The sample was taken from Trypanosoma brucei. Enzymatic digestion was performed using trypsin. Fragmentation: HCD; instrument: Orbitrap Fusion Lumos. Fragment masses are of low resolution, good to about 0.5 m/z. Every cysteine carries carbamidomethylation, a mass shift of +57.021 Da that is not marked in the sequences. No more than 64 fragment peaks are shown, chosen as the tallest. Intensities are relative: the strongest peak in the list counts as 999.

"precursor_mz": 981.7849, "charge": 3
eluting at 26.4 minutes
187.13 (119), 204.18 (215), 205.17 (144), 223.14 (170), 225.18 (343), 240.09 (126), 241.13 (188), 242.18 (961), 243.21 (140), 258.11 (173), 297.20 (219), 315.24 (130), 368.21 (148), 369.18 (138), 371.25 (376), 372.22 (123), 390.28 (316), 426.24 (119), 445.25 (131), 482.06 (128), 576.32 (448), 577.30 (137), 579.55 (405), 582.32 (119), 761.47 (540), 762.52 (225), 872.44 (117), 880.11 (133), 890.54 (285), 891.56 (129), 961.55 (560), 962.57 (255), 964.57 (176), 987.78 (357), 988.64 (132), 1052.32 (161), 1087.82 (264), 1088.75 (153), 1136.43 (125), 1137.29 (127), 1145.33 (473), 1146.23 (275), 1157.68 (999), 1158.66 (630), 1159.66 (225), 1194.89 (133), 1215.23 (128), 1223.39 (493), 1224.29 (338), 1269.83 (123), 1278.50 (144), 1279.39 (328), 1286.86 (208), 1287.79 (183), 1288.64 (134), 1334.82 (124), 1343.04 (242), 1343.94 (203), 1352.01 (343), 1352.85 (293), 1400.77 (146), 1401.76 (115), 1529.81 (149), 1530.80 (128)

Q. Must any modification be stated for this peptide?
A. Nope.

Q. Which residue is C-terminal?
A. K, that is, lysine.

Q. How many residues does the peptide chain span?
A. Peptide length = 28 residues.

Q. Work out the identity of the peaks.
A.
  204.18 y2
  390.28 y4
  576.32 y6
  761.47 y8
  890.54 y9
  961.55 y10
  1157.68 y12
  579.55 y12++
  1400.77 y14
  1529.81 y15
  880.11 y17++
  987.78 y19++
  1052.32 y20++
  1087.82 y21++
  1145.33 y22++
  1194.89 y23++
  1223.39 y24++
  1352.01 y26++
  242.18 b2
  371.25 b3
  315.24 y3-H2O
  872.44 y9-H2O
  225.18 b2-NH3
  577.30 y6 isotope
  762.52 y8 isotope
  891.56 y9 isotope
  962.57 y10 isotope
  1158.66 y12 isotope
  1401.76 y14 isotope
  1530.80 y15 isotope

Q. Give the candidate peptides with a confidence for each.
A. LQEQGVDAESQNDENEPVAEGKGEGEGK
Certainty: 99%
Alternative assignments: none

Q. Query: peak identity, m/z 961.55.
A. The identity of the m/z 961.55 peak is y10: the last 10 residues (AEGKGEGEGK), charge 1+.

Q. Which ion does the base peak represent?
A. The peak at m/z 1157.68 is the ion y12, which here means the last 12 residues (PVAEGKGEGEGK), charge 1+.